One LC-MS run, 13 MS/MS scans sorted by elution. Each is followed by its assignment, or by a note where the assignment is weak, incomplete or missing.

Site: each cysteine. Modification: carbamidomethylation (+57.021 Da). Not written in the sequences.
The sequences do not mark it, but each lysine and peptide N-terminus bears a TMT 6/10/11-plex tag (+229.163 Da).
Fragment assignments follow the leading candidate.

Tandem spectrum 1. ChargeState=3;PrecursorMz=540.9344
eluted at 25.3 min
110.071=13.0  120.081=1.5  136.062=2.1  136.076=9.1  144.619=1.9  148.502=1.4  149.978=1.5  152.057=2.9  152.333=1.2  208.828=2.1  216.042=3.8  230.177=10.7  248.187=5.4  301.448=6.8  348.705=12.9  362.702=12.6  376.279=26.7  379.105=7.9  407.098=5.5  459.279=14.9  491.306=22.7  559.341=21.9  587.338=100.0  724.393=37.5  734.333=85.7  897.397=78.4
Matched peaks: 376.279 = y1 +K, 491.306 = y2 +D, 734.333 = y3 +Y(+79.97), 897.397 = y4 +Y, 459.279 = b2 +TQ, 587.338 = b3 +Q, 724.393 = b4 +H, 362.702 = b4++, 559.341 = a3, 110.071 = H immonium, 136.076 = Y immonium, 216.042 = Y(ph) immonium
Candidate sequences:
#1 TQQHYY(+79.97)DK	confident
Precursor mass error: +3.9 ppm; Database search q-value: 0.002; From protein: Glycogen phosphorylase, liver form (PYGL, P06737)

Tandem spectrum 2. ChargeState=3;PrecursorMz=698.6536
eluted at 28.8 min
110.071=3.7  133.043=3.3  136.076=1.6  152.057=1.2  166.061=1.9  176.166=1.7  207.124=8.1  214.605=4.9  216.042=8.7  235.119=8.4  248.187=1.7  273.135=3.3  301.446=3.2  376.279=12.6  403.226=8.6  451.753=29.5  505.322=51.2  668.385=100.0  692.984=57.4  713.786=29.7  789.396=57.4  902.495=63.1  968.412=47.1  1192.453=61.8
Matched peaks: 376.279 = y1 +K, 505.322 = y2 +E, 668.385 = y3 +Y, 403.226 = y4++ +H, 902.495 = y5 +P, 451.753 = y5++, 789.396 = b5, 1192.453 = b7 +Y(+79.97)C, 713.786 = b9++ +PH, 692.984 = p-NH3+++, 207.124 = internal PH-CO, 235.119 = internal PH, 110.071 = H immonium, 133.043 = C(cam) immonium, 136.076 = Y immonium, 216.042 = Y(ph) immonium
Candidate sequences:
#1 TTENNY(+79.97)CPHYEK	confident
Precursor mass error: +2.8 ppm; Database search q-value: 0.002; From protein: Ephrin-B1 (EFNB1, P98172)

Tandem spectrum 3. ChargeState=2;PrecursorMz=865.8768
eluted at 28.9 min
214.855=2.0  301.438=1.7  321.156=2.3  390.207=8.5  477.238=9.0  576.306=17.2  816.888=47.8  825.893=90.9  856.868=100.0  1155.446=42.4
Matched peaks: 1155.446 = y10, 390.207 = b1 +C, 477.238 = b2 +S, 576.306 = b3 +V, 321.156 = y2-NH3, 816.888 = p-H3PO4++, 856.868 = p-H2O++
Candidate sequences:
#1 CSVGTY(+79.97)NSSGAYR	possible
#2 CSVGTYNSSGAY(+79.97)R	unlikely
From protein: Unconventional myosin-X (MYO10, Q9HD67)

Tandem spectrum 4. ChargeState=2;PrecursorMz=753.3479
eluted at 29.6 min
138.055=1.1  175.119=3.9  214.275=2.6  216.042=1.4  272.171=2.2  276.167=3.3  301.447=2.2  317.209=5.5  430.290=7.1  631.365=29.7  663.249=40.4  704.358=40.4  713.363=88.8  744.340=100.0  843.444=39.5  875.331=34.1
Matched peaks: 175.119 = y1 +R, 276.167 = y2 +T, 663.249 = y5 +Y(+79.97)SG, 875.331 = y7 +PD, 430.290 = b2 +SL, 631.365 = b4 +SN, 843.444 = b6 +PD, 704.358 = p-H3PO4++, 744.340 = p-H2O++, 216.042 = Y(ph) immonium
Candidate sequences:
#1 SLSNPDY(+79.97)SGTR	confident
Precursor mass error: +3.4 ppm; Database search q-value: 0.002; From protein: Transmembrane channel-like protein 5 (TMC5, Q6UXY8)

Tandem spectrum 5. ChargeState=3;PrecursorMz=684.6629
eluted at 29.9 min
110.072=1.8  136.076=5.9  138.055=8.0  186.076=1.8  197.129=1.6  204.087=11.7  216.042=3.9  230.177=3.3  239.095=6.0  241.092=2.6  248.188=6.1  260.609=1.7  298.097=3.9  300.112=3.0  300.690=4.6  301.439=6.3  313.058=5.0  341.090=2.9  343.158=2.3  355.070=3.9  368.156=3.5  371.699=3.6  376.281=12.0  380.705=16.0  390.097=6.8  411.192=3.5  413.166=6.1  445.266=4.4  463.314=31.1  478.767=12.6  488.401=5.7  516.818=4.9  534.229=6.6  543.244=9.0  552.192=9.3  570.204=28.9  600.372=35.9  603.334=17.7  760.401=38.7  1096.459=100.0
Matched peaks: 376.281 = y1 +K, 463.314 = y2 +S, 600.372 = y3 +H, 300.690 = y3++, 760.401 = y4 +C, 380.705 = y4++, 478.767 = y6++ +PV, 445.266 = b2 +SQ, 603.334 = b4 +SA, 1096.459 = b7 +SY(+79.97)Y, 371.699 = y4-H2O++, 197.129 = internal PV, 298.097 = internal CH, 110.072 = H immonium, 136.076 = Y immonium, 216.042 = Y(ph) immonium
Candidate sequences:
#1 SQSASY(+79.97)YPVCHSK	possible
#2 SQSASYY(+79.97)PVCHSK	possible
From protein: Protein TANC2 (TANC2, Q9HCD6)

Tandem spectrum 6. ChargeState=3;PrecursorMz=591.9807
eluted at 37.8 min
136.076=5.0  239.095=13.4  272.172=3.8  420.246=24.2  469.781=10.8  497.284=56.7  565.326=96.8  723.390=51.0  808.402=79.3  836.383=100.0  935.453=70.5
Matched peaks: 272.172 = y2 +PR, 497.284 = y4 +PQ, 420.246 = y7++ +VSR, 469.781 = y8++ +V, 836.383 = b4, 935.453 = b5 +V, 723.390 = y6-NH3, 136.076 = Y immonium
Candidate sequences:
#1 IY(+79.97)SYVVSRPQPR	likely
#2 IYSY(+79.97)VVSRPQPR	unlikely
From protein: FAS-associated factor 2 (FAF2, Q96CS3)

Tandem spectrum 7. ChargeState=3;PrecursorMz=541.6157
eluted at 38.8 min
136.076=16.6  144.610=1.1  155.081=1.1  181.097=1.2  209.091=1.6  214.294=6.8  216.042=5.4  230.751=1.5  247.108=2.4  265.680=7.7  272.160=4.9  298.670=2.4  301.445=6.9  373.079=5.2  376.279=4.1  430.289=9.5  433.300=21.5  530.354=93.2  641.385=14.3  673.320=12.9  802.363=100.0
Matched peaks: 376.279 = y1 +K, 433.300 = y2 +G, 530.354 = y3 +P, 265.680 = y3++, 430.289 = b2 +SI, 673.320 = b3 +Y(+79.97), 802.363 = b4 +E, 641.385 = y4-NH3, 155.081 = internal PG, 373.079 = internal Y(+79.97)E, 136.076 = Y immonium, 216.042 = Y(ph) immonium
Candidate sequences:
#1 SIY(+79.97)EYQPGK	confident
Precursor mass error: +5.8 ppm; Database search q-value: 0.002; From protein: Sorbin and SH3 domain-containing protein 1 (SORBS1, Q9BX66)

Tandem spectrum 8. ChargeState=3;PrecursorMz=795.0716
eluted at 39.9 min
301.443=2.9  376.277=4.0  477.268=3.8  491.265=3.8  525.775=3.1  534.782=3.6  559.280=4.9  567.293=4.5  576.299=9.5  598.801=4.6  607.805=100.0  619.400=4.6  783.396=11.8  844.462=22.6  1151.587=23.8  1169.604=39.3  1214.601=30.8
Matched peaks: 376.277 = y1 +K, 619.400 = y4 +GSV, 559.280 = y8++, 1214.601 = y9 +P, 607.805 = y9++, 844.462 = b6, 491.265 = b7++ +H, 534.782 = b8++ +S, 1169.604 = b9 +T, 598.801 = y9-H2O++, 525.775 = b8-H2O++, 1151.587 = b9-H2O, 576.299 = b9-H2O++
Candidate sequences:
#1 LSLEGDHSTPPSAY(+79.97)GSVK	probable
Precursor mass error: +2.3 ppm

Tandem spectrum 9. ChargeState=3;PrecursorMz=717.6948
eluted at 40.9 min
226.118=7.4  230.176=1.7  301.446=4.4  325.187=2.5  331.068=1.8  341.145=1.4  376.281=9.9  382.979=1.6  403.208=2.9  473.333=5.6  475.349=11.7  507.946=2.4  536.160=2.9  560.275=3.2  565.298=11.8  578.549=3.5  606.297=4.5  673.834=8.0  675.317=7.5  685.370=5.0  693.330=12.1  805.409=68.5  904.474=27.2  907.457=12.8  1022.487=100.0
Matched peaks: 376.281 = y1 +K, 475.349 = y2 +V, 805.409 = y4 +SY(+79.97), 403.208 = y4++, 904.474 = y5 +V, 565.298 = y7++ +PQ, 606.297 = b4, 693.330 = b5 +S, 907.457 = b7 +LT, 1022.487 = b8 +D, 675.317 = b5-H2O, 226.118 = internal PQ, 325.187 = internal PQV, 331.068 = internal SY(+79.97), 341.145 = internal DPQ
Candidate sequences:
#1 DSSSSLTDPQVSY(+79.97)VK	confident
Precursor mass error: +3.5 ppm; From protein: FERM, ARHGEF and pleckstrin domain-containing protein 2 (FARP2, O94887)

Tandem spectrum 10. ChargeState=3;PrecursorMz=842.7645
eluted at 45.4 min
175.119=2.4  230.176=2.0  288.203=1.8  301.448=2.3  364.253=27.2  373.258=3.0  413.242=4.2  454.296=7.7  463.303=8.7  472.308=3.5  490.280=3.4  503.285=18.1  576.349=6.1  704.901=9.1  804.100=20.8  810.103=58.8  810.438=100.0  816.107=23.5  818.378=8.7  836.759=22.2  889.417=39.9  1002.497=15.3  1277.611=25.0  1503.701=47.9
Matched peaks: 175.119 = y1 +R, 288.203 = y2 +L, 818.378 = y6, 889.417 = y7 +A, 1002.497 = y8 +I, 1277.611 = y11 +SST, 1503.701 = y13 +PE, 503.285 = b5-H2O++, 576.349 = b7-H3PO4++, 810.103 = p-H3PO4+++, 836.759 = p-H2O+++, 810.438 = p-H3PO4+++ isotope
Candidate sequences:
#1 AKS(+79.97)PTPESSTIASY(+79.97)VTLR	likely
#2 AKSPT(+79.97)PESSTIASY(+79.97)VTLR	unlikely
From protein: Pleckstrin homology domain-containing family A member 5 (PLEKHA5, Q9HAU0)

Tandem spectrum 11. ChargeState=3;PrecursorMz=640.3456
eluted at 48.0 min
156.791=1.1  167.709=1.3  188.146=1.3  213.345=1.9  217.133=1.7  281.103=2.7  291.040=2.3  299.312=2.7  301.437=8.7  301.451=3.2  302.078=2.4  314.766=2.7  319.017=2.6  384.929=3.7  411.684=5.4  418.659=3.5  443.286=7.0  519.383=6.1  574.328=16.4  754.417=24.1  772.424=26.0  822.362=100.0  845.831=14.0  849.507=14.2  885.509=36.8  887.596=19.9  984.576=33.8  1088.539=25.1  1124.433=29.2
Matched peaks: 822.362 = y6, 411.684 = y6++, 443.286 = b2 +NV, 574.328 = b3 +M, 772.424 = b5 +PT, 885.509 = b6 +L, 984.576 = b7 +V, 754.417 = b5-H2O
Candidate sequences:
#1 NVMPTLVIPAHY(+79.97)VR	probable
Precursor mass error: +2.4 ppm; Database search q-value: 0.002; From protein: Protein FAM171A2 (FAM171A2, A8MVW0)

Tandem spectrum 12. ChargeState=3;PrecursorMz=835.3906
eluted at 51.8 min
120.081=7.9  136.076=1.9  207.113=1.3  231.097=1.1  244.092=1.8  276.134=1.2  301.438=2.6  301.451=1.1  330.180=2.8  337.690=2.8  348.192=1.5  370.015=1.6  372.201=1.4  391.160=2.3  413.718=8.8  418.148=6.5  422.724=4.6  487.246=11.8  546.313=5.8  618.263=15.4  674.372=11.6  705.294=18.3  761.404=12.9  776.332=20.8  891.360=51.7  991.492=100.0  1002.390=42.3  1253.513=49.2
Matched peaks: 418.148 = y2 +Y(+79.97)R, 618.263 = y4 +SL, 705.294 = y5 +S, 776.332 = y6 +A, 891.360 = y7 +D, 1253.513 = y10 +SFQ, 546.313 = b3 +TTN, 674.372 = b4 +Q, 761.404 = b5 +S, 991.492 = b7 +TE, 1002.390 = y8-NH3, 231.097 = internal TE, 244.092 = internal QD, 276.134 = internal FQ, 330.180 = internal FLS-H2O, 348.192 = internal FLS, 391.160 = internal FQD, 120.081 = F immonium, 136.076 = Y immonium
Candidate sequences:
#1 TTNQSTEFLSFQDASSLY(+79.97)R	confident
Precursor mass error: +1.1 ppm; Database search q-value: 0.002; From protein: SLIT and NTRK-like protein 6 (SLITRK6, Q9H5Y7)

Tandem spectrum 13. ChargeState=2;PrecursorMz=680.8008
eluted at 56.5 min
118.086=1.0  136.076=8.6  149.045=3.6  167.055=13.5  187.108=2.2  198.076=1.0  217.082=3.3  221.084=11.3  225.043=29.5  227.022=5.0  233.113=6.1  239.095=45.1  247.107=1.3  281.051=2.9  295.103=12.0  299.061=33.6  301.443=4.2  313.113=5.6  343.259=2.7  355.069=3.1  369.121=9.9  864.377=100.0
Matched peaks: 118.086 = y1 +V, 233.113 = y2 +D, 343.259 = b1 +I, 864.377 = b4 +Y(+79.97)YD, 136.076 = Y immonium
Candidate sequences:
#1 IY(+79.97)YDYTDV	possible
#2 IYY(+79.97)DYTDV	unlikely
From protein: G-protein coupled receptor 87 (GPR87, Q9BY21)

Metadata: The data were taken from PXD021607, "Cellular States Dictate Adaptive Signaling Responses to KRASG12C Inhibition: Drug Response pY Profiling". Sample: Homo sapiens. The study asks how KRAS G12C mutant lung cancer cell lines adapt their signaling after short-term treatment with the covalent KRAS G12C inhibitor ARS-1620. Phosphotyrosine peptides from untreated and treated cell lines were enriched, TMT-multiplexed and profiled to compare signaling between epithelial and mesenchymal subtypes. Sample conditions: material: KRAS G12C lung cancer cell lines; genotype: KRAS G12C; extract: phosphotyrosine peptide enrichment (anti-pY-1000 and IMAC). Enzyme: trypsin. Analysis was carried out on Q Exactive.